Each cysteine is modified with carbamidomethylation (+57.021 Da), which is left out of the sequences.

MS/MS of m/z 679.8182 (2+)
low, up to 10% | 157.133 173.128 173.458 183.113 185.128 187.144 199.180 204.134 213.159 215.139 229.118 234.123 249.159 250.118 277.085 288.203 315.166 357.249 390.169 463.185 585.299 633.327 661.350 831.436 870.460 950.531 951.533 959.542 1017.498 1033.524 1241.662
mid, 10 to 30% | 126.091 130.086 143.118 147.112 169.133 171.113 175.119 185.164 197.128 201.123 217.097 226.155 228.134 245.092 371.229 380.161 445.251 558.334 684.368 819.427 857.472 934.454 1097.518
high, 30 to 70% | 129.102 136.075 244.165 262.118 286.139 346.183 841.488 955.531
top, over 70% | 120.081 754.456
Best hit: FNYDSVM[Oxidation]EIPK
Confidence in the match: 99%
Precursor mass error: -0.4 ppm
Cleavages seen: 7 of 10
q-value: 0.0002
Precursor neutral mass: 1357.622 Da
Stretches of unproven order: F1-N2, S5-V6, M7-E8
Labelled peaks: y1+ = 147.112 | y2+ = 244.165 | y3+ = 357.249 | y5+ = 633.327 | y7+ = 819.427 | y8+ = 934.454 | y9+ = 1097.518 | b2+ = 262.118 | y1-H2O+ = 129.102 | y1-NH3+ = 130.086 | y2-H2O+ = 226.155 | y8-CH4SO+ = 870.460 | y9-CH4SO+ = 1033.524 | b2-NH3+ = 245.092 | a2+ = 234.123 | int. M[Oxidation]EI = 390.169 | int. SVM[Oxidation]E = 463.185 | imm. F = 120.081 | imm. Y = 136.075

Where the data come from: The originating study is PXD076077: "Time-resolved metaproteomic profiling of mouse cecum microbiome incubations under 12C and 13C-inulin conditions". Peptides were generated by digestion with trypsin. Instrument and fragmentation method: Orbitrap Fusion, HCD.